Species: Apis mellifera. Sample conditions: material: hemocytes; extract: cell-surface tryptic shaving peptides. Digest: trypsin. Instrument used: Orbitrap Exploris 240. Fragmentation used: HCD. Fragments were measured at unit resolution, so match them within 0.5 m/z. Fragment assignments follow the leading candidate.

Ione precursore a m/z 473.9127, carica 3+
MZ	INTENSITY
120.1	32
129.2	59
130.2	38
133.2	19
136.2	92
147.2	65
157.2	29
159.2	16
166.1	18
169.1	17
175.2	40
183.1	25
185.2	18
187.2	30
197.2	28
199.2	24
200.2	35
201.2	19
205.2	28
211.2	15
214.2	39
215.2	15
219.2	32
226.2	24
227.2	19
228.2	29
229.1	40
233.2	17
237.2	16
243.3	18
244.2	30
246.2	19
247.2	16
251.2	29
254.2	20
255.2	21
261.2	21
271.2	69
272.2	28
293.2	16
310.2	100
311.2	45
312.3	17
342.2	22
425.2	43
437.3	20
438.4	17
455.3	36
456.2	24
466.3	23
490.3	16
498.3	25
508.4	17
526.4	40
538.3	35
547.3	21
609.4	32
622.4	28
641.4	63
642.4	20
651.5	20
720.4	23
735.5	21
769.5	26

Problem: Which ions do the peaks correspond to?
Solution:
310.2 → y2
136.2 → Imm-Y
271.2 → b2
147.2 → y1
641.4 → b6
129.2 → a1 or y1-H2O
425.2 → y3
526.4 → b5
455.3 → b4
538.3 → y4
228.2 → b4²⁺
769.5 → b7
498.3 → b9²⁺ or a5
642.4 → b6+i
437.3 → b4-H2O
254.2 → b2-NH3
651.5 → y5
243.3 → a2
293.2 → y2-NH3

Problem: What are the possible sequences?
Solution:
#1 RNPSADQLIDYK, 0.99